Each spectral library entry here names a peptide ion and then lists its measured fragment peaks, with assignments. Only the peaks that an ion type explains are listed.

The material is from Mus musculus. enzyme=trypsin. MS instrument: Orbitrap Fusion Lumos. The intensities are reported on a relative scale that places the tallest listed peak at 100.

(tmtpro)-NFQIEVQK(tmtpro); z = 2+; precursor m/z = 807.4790
<peaks>
pk 305.214 89 <intact tag>
pk 419.257 45 <b1>
pk 451.319 100 <y1>
pk 538.331 13 <a2>
pk 566.325 22 <b2>
pk 579.378 33 <y2>
pk 666.388 17 <a3>
pk 678.446 24 <y3>
pk 694.383 64 <b3>
pk 920.573 34 <y5>
pk 936.509 51 <b5>
pk 1035.576 18 <b6>
pk 1163.642 10 <b7>
</peaks>
P(correct): 99%

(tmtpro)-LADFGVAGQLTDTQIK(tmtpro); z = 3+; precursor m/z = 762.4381
<peaks>
pk 120.080 20 <Imm-F>
pk 186.087 7 <GQ internal>
pk 187.143 5 <LT-CO internal>
pk 197.128 6 <LT-H2O internal>
pk 214.154 5 <QL-CO internal>
pk 215.138 5 <LT internal>
pk 217.081 4 <TD internal>
pk 228.133 3 <GVA internal>
pk 230.113 3 <TQ internal>
pk 242.149 3 <QL internal>
pk 257.124 6 <AGQ internal>
pk 305.213 20 <intact tag>
pk 390.303 7 <a1>
pk 418.297 22 <b1>
pk 451.319 66 <y1>
pk 489.334 7 <b2>
pk 564.403 27 <y2>
pk 604.361 34 <b3>
pk 675.433 5 <y3-NH3>
pk 692.461 6 <y3>
pk 723.433 3 <a4>
pk 751.429 15 <b4>
pk 776.484 5 <y4-NH3>
pk 793.509 5 <y4>
pk 808.450 100 <b5>
pk 879.523 11 <a6>
pk 907.520 44 <b6>
pk 978.555 15 <b7>
pk 1009.582 9 <y6>
pk 1035.575 9 <b8>
pk 1163.634 9 <b9>
</peaks>
P(correct): 99%